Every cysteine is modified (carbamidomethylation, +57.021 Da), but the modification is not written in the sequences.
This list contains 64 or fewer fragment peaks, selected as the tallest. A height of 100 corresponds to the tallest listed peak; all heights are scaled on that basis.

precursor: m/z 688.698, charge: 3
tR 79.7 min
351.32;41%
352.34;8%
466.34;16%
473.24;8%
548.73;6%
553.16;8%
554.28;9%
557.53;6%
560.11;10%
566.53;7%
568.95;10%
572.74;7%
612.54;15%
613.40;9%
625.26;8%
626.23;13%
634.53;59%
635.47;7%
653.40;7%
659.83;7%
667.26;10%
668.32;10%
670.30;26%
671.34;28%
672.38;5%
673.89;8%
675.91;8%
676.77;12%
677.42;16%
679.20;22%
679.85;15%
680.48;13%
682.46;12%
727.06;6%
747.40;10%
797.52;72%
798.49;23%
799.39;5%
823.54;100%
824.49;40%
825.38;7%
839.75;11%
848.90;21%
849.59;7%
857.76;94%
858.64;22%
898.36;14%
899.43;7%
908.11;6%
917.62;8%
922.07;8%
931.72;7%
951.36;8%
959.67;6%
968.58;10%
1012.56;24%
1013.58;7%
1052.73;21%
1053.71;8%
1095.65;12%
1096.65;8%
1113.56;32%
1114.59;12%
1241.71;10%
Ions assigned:
- y3, 351.32
- y4, 466.34
- y5, 613.40
- y7, 823.54
- y9, 1052.73
- y11 2+, 634.53
- y15 2+, 849.59
- b6, 682.46
- b7, 797.52
- b9, 1012.56
- b10, 1113.56
- b10 2+, 557.53
- b11, 1241.71
- b12 2+, 670.30
- b15 2+, 857.76
- b17 2+, 959.67
- y13-H2O 2+, 747.40
- b10-H2O, 1095.65
- b11-H2O 2+, 612.54
- b16-H2O 2+, 922.07
- y3 M+1, 352.34
- b7 M+1, 798.49
- y7 M+1, 824.49
- b9 M+1, 1013.58
- y9 M+1, 1053.71
- b10 M+1, 1114.59
Candidates:
- RLPVSEDTNTKPLFDFGK | confident
PTMs: none
Theoretical neutral mass: 2063.0688 Da
Bond coverage: 11 of 17
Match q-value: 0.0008
From protein: Nucleoporin NUP1 (NUP1, P20676)
Protein positions: 471-488
Species: Saccharomyces cerevisiae
Precursor neutral mass: 2063.072 Da

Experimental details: The analysed material came from Saccharomyces cerevisiae. The sample: run type: fraction series; material: daughter cells; time: one synchronized cell cycle from virgin G1 cells; fraction: 11. Peptides were generated by digestion with trypsin. The experiment used LTQ Orbitrap as its mass spectrometer. Fragment m/z values are accurate only to about 0.5.